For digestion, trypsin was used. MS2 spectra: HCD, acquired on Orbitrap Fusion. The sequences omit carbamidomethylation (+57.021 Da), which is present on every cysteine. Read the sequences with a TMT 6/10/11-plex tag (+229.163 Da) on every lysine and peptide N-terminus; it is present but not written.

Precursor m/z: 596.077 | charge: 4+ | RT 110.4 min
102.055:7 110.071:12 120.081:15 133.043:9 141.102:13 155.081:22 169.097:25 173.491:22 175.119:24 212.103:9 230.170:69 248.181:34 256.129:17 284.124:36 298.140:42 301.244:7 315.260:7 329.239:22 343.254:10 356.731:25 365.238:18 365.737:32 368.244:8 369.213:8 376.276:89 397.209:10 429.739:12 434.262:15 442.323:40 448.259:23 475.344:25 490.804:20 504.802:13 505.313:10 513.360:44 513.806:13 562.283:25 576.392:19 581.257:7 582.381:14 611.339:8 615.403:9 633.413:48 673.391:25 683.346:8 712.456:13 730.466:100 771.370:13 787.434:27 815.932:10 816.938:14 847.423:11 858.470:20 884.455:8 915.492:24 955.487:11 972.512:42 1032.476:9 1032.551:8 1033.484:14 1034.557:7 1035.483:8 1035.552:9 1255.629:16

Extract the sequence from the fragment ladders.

Taking the precursor at m/z 596.077 with its charge of 4+, we get a neutral mass of 2380.279 Da.

In the y series, reading runs from the C-terminus and begins at water plus a proton (19.018):
y1 376.276: +357.258 = K(+229.16)
y2 475.344: +99.068 = V
y3 576.392: +101.048 = T
y4 633.413: +57.021 = G
y5 730.466: +97.053 = P
From the last y ion to the whole peptide (MH+): 1650.82 = a gap (residues unknown)

Reading the b ions from the N-terminus, with a proton (1.007) as the start:
b1 329.239: +328.232 = V with the terminal +229.16
b2 442.323: +113.084 = L/I
b3 513.360: +71.037 = A
b4 673.391: +160.031 = C(+57.02)
b5 787.434: +114.043 = N
b6 858.470: +71.036 = A
b7 915.492: +57.022 = G
b8 972.512: +57.020 = G
b(n) 1255.629: +283.117 = a mass that would fit P + W

From b 1255.629, y 730.466 and the neutral mass: 396.20 = a gap (residues unknown)

Reading, N- to C-terminus: VLACNAGG<gap 283.117><gap 396.20>PGTVK (unresolved stretches are given as masses). L = Leu or Ile.

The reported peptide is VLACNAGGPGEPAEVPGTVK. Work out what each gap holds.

283.117 = PGE (calculated 283.117)
396.20 = PAEV (calculated 396.201)
Total: 2380.283 Da calculated, 2380.279 Da from the precursor.

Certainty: near certain
Assignments: 730.47: y5; 376.28: y1; 230.17: cleaved tag; 633.41: y4; 513.36: b3; 298.14: internal EPA; 972.51: b8; 442.32: b2; 284.12: internal PGE; 365.74: y5++; 787.43: b5; 475.34: y2; 356.73: y5-H2O++; 169.10: internal PA; 673.39: b4; 915.49: b7; 155.08: internal GP; 329.24: b1; 858.47: b6; 576.39: y3; 256.13: internal PGT; 1255.63: b11; 141.10: internal PA-CO; 712.46: y5-H2O; 955.49: b8-NH3; 397.21: internal PAEV; 133.04: Imm-C(cam); 615.40: y4-H2O; 212.10: internal GGP; 102.06: Imm-E; 581.26: internal PGEPAE; 301.24: a1